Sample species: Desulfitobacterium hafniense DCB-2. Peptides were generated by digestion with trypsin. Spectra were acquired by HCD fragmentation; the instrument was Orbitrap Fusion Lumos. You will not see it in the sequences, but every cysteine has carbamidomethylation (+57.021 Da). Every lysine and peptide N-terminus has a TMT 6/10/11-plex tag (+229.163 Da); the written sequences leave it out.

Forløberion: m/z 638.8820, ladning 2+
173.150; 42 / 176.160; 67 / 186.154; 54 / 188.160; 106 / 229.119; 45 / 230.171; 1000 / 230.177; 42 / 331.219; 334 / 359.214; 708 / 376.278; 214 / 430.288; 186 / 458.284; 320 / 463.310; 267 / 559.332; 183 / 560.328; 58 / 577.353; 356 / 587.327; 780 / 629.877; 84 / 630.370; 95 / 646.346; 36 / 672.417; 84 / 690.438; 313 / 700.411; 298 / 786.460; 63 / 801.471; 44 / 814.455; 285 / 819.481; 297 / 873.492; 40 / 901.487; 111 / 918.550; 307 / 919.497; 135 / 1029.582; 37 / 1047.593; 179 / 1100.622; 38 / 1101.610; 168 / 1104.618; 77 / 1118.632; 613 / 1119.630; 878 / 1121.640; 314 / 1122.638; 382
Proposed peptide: EVELNSK [0.99]
Mods: only the fixed ones
Molecular formula: C50[13C]8H99N11[15N]2O18
Calculated mass: 1275.7440 Da
Error: +4.3 ppm
Backbone bonds with an ion: 6 of 6
Protein: Extracellular solute-binding protein family 3 (Dhaf_4550, B8FWQ3)
Protein's organism: Desulfitobacterium hafniense
Precursor neutral mass: 1275.749 Da
Stretches of unproven order: none
Fragment annotation:
173.150; 42 ? / 176.160; 67 ? / 186.154; 54 ? / 188.160; 106 ? / 229.119; 45 internal VE / 230.171; 1000 whole tag / 230.177; 42 ? / 331.219; 334 a1 / 359.214; 708 b1 / 376.278; 214 y1 / 430.288; 186 a2 / 458.284; 320 b2 / 463.310; 267 y2 / 559.332; 183 a3 / 560.328; 58 y3-NH3 / 577.353; 356 y3 / 587.327; 780 b3 / 629.877; 84 p-H2O(2+) / 630.370; 95 p-NH3(2+) / 646.346; 36 ? / 672.417; 84 a4 / 690.438; 313 y4 / 700.411; 298 b4 / 786.460; 63 a5 / 801.471; 44 y5-H2O / 814.455; 285 b5 / 819.481; 297 y5 / 873.492; 40 a6 / 901.487; 111 b6 / 918.550; 307 y6 / 919.497; 135 ? / 1029.582; 37 ? / 1047.593; 179 ? / 1100.622; 38 ? / 1101.610; 168 ? / 1104.618; 77 ? / 1118.632; 613 ? / 1119.630; 878 ? / 1121.640; 314 ? / 1122.638; 382 ?